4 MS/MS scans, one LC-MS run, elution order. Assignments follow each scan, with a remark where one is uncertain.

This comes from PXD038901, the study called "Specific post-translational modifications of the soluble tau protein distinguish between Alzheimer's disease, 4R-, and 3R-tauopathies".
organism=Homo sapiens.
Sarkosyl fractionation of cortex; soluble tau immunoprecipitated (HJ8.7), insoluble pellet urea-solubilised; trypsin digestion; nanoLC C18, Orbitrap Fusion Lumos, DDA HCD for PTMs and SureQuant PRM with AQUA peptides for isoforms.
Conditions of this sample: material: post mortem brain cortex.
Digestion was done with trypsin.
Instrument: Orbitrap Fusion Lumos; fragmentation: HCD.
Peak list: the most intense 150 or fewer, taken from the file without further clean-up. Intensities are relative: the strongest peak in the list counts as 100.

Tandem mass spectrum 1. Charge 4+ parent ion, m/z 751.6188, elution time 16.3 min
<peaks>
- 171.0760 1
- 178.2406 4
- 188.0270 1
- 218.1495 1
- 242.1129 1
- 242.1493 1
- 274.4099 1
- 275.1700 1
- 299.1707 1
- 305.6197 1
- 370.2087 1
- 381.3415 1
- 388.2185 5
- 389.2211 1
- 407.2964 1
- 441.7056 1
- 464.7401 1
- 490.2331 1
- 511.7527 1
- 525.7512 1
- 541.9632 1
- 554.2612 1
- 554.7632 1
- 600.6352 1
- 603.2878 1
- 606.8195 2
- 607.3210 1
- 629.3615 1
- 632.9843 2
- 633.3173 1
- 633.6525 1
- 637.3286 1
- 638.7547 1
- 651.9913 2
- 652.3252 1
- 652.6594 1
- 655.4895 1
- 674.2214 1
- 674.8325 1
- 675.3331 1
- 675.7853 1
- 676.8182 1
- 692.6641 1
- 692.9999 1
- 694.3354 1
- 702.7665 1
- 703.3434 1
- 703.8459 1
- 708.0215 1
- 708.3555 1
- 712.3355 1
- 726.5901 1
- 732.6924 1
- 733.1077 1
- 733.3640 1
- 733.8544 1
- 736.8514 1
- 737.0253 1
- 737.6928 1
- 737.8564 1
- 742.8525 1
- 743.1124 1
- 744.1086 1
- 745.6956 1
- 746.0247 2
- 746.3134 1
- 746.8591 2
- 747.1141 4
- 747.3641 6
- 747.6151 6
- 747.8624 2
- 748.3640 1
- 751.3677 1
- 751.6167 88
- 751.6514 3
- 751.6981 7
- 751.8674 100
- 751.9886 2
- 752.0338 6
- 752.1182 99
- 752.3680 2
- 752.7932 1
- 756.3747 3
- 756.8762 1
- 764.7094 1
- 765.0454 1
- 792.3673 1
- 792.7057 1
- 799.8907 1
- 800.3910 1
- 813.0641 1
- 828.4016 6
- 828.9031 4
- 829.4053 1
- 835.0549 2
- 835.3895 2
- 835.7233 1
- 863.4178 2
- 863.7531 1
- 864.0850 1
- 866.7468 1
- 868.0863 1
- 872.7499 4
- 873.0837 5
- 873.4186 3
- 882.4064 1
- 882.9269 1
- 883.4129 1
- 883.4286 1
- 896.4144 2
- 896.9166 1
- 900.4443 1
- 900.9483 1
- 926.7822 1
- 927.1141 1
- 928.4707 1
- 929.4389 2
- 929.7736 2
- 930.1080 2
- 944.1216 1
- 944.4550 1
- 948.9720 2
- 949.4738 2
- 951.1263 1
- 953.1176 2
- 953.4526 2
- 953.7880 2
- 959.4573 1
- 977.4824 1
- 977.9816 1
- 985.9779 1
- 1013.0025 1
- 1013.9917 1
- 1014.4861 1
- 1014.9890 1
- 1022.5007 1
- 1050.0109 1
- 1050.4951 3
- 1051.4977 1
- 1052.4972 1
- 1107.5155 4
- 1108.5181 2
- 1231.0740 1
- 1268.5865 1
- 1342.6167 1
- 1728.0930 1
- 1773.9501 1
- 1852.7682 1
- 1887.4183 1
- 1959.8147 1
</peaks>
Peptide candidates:
1. GPAGERGSP[Oxidation]GPAGP[Oxidation]KGSP[Oxidation]GEAGRP[Oxidation]GEAGLP[Oxidation]GAK (more likely than not)
Observed mass: 3002.446 Da
Peak annotations: 171.0760 (internal P[Oxidation]G); 218.1495 (y2); 242.1129 (internal AGP[Oxidation]); 242.1493 (internal P[Oxidation]K); 275.1700 (y3); 299.1707 (internal GP[Oxidation]K); 370.2087 (y4-18); 388.2185 (y4); 389.2211 (y4 13C); 441.7056 (b10^2+); 464.7401 (y10^2+); 490.2331 (b11^2+); 525.7512 (b12^2+); 554.2612 (b13^2+); 554.7632 (b13^2+ 13C); 606.8195 (y13^2+); 607.3210 (y13^2+ 13C); 629.3615 (y7); 632.9843 (y20^3+); 633.3173 (y20^3+ 13C); 633.6525 (y20^3+ 13C2); 651.9913 (y21^3+); 652.3252 (y21^3+ 13C); 652.6594 (y21^3+ 13C2); 674.8325 (b15^2+); 675.3331 (b15^2+ 13C); 692.6641 (b23^3+); 692.9999 (b23^3+ 13C); 703.3434 (b16^2+); 703.8459 (b16^2+ 13C); 708.0215 (y23^3+); 708.3555 (y23^3+ 13C); 712.3355 (b8); 737.8564 (b17-18^2+); 746.8591 (b17^2+); 747.1141 (parent-18^4+); 747.3641 (parent-17^4+); 747.6151 (parent-17^4+ 13C); 747.8624 (parent-17^4+ 13C2); 751.6167 (parent^4+); 751.8674 (parent^4+ 13C); 752.1182 (parent^4+ 13C2); 752.3680 (parent^4+ 13C3); 756.3747 (y16^2+); 756.8762 (y16^2+ 13C); 764.7094 (y25^3+); 765.0454 (y25^3+ 13C); 792.3673 (b26^3+); 792.7057 (b26^3+ 13C); 799.8907 (y17^2+); 800.3910 (y17^2+ 13C); 828.4016 (y18^2+); 828.9031 (y18^2+ 13C); 829.4053 (y18^2+ 13C2); 835.0549 (b28^3+); 835.3895 (b28^3+ 13C); 835.7233 (b28^3+ 13C2); 872.7499 (b29^3+); 873.0837 (b29^3+ 13C); 873.4186 (b29^3+ 13C2); 882.4064 (b10); 883.4129 (b10 13C); 896.4144 (b20^2+); 896.9166 (b20^2+ 13C); 926.7822 (y30^3+); 927.1141 (y30^3+ 13C); 928.4707 (y10); 929.4389 (b31^3+); 929.7736 (b31^3+ 13C); 930.1080 (b31^3+ 13C2); 948.9720 (y20^2+); 949.4738 (y20^2+ 13C); 953.1176 (b32^3+); 953.4526 (b32^3+ 13C); 953.7880 (b32^3+ 13C2); 977.4824 (y21^2+); 977.9816 (y21^2+ 13C); 1013.0025 (y22^2+); 1022.5007 (a12); 1050.4951 (b12); 1051.4977 (b12 13C); 1052.4972 (b12 13C2); 1107.5155 (b13); 1108.5181 (b13 13C)

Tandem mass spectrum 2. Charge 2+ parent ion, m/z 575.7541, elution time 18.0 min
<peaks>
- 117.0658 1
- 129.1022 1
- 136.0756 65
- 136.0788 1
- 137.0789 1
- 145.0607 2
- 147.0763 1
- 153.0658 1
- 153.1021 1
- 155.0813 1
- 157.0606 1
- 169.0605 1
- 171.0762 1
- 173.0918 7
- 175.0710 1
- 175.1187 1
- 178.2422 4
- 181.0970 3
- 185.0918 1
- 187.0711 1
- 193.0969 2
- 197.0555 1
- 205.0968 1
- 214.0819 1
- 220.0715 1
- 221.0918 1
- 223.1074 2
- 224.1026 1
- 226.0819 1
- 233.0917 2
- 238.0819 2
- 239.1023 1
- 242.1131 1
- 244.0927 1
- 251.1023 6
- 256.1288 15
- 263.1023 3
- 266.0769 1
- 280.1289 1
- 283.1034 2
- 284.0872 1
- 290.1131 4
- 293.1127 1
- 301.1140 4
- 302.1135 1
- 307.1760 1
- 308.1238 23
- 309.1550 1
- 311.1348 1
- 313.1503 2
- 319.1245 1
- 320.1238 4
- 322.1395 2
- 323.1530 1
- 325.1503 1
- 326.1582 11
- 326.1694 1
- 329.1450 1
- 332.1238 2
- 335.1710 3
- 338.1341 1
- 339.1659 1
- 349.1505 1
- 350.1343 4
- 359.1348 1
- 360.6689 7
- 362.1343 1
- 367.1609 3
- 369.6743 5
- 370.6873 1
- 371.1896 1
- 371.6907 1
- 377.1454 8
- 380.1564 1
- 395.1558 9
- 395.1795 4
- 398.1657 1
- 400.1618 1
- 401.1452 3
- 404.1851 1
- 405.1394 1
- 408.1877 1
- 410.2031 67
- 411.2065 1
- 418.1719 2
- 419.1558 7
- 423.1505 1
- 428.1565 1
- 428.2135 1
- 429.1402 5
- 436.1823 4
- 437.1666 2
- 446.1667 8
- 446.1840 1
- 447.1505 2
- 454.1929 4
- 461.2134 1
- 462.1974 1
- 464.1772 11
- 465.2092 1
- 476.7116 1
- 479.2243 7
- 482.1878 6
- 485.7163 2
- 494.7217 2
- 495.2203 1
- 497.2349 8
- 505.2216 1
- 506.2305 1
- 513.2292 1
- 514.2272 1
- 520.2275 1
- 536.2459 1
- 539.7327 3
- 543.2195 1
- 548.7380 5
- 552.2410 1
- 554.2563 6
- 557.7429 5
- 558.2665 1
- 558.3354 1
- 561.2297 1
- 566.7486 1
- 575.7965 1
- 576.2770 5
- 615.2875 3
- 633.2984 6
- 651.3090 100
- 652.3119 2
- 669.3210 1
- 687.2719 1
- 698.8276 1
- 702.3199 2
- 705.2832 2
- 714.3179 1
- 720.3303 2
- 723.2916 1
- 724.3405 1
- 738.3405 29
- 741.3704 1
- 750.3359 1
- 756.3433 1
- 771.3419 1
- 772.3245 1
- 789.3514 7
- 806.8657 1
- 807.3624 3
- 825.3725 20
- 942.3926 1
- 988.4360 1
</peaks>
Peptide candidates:
1. SGYSSPGSPGTPG (more likely than not)
Observed mass: 1149.494 Da
Peak annotations: 117.0658 (a2); 136.0756 (imm. Y); 137.0789 (imm. Y 13C); 145.0607 (b2); 147.0763 (internal SS-28); 155.0813 (y2-18); 157.0606 (internal SS-18); 173.0918 (y2); 175.0710 (internal SS); 185.0918 (internal SP); 193.0969 (internal GY-28); 221.0918 (internal GY); 223.1074 (internal YS-28); 224.1026 (internal SPG-18); 233.0917 (internal YS-18); 242.1131 (internal SPG); 251.1023 (internal YS); 256.1288 (y3-18); 280.1289 (a3); 290.1131 (b3-18); 308.1238 (b3); 313.1503 (y4-18); 320.1238 (internal YSS-18); 329.1450 (internal SSPG); 338.1341 (internal YSS); 339.1659 (internal PGSP); 367.1609 (a4); 377.1454 (b4-18); 395.1558 (b4); 410.2031 (y5-18); 411.2065 (y5-18 13C); 428.2135 (y5); 454.1929 (a5); 464.1772 (b5-18); 482.1878 (b5); 497.2349 (y6-18); 554.2563 (y7-18); 561.2297 (b6-18); 566.7486 (parent-18^2+); 651.3090 (y8-18); 652.3119 (y8-18 13C); 669.3210 (y8); 705.2832 (b8-18); 723.2916 (b8); 738.3405 (y9-18); 825.3725 (y10-18); 988.4360 (y11-18)

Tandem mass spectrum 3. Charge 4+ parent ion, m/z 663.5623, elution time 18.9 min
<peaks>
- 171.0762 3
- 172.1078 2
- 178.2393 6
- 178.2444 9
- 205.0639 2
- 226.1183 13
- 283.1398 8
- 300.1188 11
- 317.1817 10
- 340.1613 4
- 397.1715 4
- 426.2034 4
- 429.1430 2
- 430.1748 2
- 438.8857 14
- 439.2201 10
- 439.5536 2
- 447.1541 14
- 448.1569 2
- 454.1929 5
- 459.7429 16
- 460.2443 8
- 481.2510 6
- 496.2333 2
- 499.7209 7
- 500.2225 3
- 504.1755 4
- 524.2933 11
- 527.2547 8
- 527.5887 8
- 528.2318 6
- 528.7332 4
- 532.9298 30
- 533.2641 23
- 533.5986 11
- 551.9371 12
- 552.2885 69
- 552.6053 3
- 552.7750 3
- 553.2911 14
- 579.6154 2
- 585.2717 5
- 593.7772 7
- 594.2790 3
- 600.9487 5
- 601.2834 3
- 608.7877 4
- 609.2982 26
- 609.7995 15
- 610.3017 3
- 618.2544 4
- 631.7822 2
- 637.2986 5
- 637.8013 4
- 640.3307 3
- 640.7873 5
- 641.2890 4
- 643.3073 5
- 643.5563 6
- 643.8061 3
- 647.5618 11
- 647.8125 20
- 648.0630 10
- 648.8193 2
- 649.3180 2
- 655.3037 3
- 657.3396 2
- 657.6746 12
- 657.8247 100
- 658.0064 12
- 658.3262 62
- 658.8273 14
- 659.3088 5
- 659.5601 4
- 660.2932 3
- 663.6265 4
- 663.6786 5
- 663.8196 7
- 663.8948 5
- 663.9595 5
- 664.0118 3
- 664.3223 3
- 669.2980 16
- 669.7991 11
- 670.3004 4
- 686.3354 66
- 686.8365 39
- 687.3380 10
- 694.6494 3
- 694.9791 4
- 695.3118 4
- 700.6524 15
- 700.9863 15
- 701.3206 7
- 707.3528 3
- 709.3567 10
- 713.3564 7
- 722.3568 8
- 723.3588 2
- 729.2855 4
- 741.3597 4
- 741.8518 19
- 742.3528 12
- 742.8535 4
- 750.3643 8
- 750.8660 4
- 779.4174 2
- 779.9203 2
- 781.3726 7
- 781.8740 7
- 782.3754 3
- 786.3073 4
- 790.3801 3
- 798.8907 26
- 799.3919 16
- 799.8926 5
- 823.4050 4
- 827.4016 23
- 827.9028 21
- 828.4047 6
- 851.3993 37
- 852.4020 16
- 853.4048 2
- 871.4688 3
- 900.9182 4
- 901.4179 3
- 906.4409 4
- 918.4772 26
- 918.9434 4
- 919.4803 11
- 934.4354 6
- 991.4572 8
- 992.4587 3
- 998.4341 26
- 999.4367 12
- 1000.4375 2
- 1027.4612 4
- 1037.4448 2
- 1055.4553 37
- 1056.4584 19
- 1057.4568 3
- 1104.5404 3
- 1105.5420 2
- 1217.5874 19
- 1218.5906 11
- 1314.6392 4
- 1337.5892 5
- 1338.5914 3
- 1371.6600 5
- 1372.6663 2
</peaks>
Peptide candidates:
1. RGPP[Oxidation]GAP[Oxidation]GEM[Oxidation]GPQGPP[Oxidation]GEP[Oxidation]GFRGAP[Oxidation]GK (more likely than not)
Observed mass: 2650.220 Da
Peak annotations: 171.0762 (internal P[Oxidation]G); 205.0639 (internal M[Oxidation]G); 226.1183 (internal PQ); 283.1398 (internal GPQ); 300.1188 (internal P[Oxidation]GE); 317.1817 (y3); 340.1613 (internal GPQG); 397.1715 (internal PP[Oxidation]GE); 426.2034 (b9^2+); 430.1748 (internal M[Oxidation]GPQ); 438.8857 (y13^3+); 439.2201 (y13^3+ 13C); 439.5536 (y13^3+ 13C2); 447.1541 (internal P[Oxidation]GEM[Oxidation]); 448.1569 (internal P[Oxidation]GEM[Oxidation] 13C); 459.7429 (y9^2+); 460.2443 (y9^2+ 13C); 481.2510 (b5); 499.7209 (b10^2+); 500.2225 (b10^2+ 13C); 504.1755 (internal P[Oxidation]GEM[Oxidation]G); 524.2933 (a6); 528.2318 (b11^2+); 528.7332 (b11^2+ 13C); 532.9298 (y16^3+); 533.2641 (y16^3+ 13C); 533.5986 (y16^3+ 13C2); 551.9371 (y17^3+); 552.2885 (b6); 552.7750 (y11^2+); 553.2911 (b6 13C); 600.9487 (y18^3+); 601.2834 (y18^3+ 13C); 609.2982 (y12^2+); 609.7995 (y12^2+ 13C); 610.3017 (y12^2+ 13C2); 631.7822 (b13-18^2+); 640.7873 (b13^2+); 641.2890 (b13^2+ 13C); 647.5618 (parent-64^4+); 647.8125 (parent-64^4+ 13C); 648.0630 (parent-64^4+ 13C2); 657.8247 (y13^2+); 658.3262 (y13^2+ 13C); 658.8273 (y13^2+ 13C2); 659.3088 (parent-17^4+); 659.5601 (parent-17^4+ 13C); 660.2932 (b14-18^2+); 669.2980 (b14^2+); 669.7991 (b14^2+ 13C); 670.3004 (b14^2+ 13C2); 686.3354 (y14^2+); 686.8365 (y14^2+ 13C); 687.3380 (y14^2+ 13C2); 700.6524 (y21^3+); 700.9863 (y21^3+ 13C); 701.3206 (y21^3+ 13C2); 722.3568 (b8); 723.3588 (b8 13C); 741.3597 (y15-18^2+); 741.8518 (y15-17^2+); 742.3528 (y15-17^2+ 13C); 742.8535 (y15-17^2+ 13C2); 750.3643 (y15^2+); 750.8660 (y15^2+ 13C); 790.3801 (y16-17^2+); 798.8907 (y16^2+); 799.3919 (y16^2+ 13C); 799.8926 (y16^2+ 13C2); 823.4050 (a9); 827.4016 (y17^2+); 827.9028 (y17^2+ 13C); 828.4047 (y17^2+ 13C2); 851.3993 (b9); 852.4020 (b9 13C); 853.4048 (b9 13C2); 900.9182 (y18^2+); 901.4179 (y18^2+ 13C); 918.4772 (y9); 919.4803 (y9 13C); 934.4354 (b10-64); 991.4572 (b11-64); 992.4587 (b11-64 13C); 998.4341 (b10); 999.4367 (b10 13C); 1000.4375 (b10 13C2); 1027.4612 (a11); 1037.4448 (b11-18); 1055.4553 (b11); 1056.4584 (b11 13C); 1057.4568 (b11 13C2); 1104.5404 (y11); 1105.5420 (y11 13C); 1217.5874 (y12); 1218.5906 (y12 13C); 1314.6392 (y13); 1337.5892 (b14); 1338.5914 (b14 13C); 1371.6600 (y14); 1372.6663 (y14 13C)

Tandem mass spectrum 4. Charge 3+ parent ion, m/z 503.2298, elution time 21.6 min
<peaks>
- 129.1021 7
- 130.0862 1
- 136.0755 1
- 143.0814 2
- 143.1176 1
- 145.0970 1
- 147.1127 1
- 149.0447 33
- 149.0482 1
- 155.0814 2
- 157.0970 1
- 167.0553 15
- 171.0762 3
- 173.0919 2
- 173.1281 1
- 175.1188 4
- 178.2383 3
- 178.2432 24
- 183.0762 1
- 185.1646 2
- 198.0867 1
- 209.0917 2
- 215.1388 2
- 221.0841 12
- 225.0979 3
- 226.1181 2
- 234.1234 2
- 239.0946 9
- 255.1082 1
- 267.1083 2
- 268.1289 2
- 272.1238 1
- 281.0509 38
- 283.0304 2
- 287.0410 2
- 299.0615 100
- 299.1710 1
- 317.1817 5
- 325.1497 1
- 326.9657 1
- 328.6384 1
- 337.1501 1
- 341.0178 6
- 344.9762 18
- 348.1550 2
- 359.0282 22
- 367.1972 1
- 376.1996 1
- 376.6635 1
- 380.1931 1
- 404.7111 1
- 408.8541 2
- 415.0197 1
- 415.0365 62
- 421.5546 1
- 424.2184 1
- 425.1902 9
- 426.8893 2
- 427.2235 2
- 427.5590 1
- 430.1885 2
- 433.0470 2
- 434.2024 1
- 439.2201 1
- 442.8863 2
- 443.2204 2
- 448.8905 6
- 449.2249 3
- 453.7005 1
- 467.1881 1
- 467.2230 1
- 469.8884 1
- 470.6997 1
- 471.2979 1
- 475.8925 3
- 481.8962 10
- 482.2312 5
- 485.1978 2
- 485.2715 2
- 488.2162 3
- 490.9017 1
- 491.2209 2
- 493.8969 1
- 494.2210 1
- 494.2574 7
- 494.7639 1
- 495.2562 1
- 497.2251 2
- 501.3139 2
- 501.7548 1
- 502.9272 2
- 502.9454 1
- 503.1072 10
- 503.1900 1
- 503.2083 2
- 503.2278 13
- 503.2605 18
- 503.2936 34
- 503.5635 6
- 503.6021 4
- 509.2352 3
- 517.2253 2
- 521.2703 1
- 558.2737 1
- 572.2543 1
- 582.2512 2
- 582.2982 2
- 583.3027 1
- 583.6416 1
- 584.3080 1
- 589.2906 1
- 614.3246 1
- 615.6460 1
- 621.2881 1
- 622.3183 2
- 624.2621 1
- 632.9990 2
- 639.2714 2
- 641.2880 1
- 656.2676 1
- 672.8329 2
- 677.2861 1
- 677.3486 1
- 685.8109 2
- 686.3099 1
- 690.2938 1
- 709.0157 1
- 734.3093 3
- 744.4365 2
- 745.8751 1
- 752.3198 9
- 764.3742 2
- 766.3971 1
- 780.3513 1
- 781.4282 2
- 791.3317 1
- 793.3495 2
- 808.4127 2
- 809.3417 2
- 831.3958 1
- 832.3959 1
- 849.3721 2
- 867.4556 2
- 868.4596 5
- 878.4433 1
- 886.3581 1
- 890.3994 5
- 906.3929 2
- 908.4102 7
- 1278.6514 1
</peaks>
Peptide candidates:
1. HEIEM[Oxidation]TEKEW[Dioxidation]K (about even)
Observed mass: 1506.668 Da
Peak annotations: 129.1021 (y1-18); 130.0862 (y1-17); 147.1127 (y1); 267.1083 (b2); 328.6384 (b5^2+); 348.1550 (y2-17); 380.1931 (b3); 481.8962 (parent-64^3+); 482.2312 (parent-64^3+ 13C); 491.2209 (b4-18); 494.2210 (y3); 497.2251 (parent-18^3+); 503.2278 (parent^3+); 503.5635 (parent^3+ 13C); 509.2352 (b4); 572.2543 (b9^2+); 589.2906 (y9-64^2+); 621.2881 (y9^2+); 622.3183 (y4); 656.2676 (b5); 685.8109 (y10^2+); 686.3099 (y10^2+ 13C); 886.3581 (b7)